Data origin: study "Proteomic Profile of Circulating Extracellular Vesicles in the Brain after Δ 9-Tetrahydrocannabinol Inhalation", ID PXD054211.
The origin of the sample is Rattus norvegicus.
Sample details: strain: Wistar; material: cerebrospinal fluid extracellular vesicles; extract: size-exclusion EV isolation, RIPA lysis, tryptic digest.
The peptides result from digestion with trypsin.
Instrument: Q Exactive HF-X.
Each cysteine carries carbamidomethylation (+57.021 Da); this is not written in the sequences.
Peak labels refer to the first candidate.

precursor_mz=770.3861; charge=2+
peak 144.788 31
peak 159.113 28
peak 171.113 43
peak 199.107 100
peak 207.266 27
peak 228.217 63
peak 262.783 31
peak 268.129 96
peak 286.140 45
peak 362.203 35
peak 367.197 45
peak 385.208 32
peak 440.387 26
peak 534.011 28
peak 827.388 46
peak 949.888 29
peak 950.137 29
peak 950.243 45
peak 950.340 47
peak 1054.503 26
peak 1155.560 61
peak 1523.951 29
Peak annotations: 362.203: y3 +SQK, 827.388: y8, 1054.503: y10 +VQ, 1155.560: y11 +T, 199.107: b2 +TP, 286.140: b3 +S, 385.208: b4 +V, 268.129: b3-H2O, 367.197: b4-H2O, 171.113: a2
Likeliest peptide: TPSVTVQSSGSFSQK (90%)
Mods: none
Theoretical neutral mass: 1538.7577 Da
Precursor error: -0.0 ppm
Share of listed intensity explained: 56%
Backbone bonds with an ion: 6 of 14
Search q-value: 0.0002
Measured neutral mass: 1538.758 Da
Residues the ladder does not order: T1-P2, V6-Q7, S8-F12, S13-K15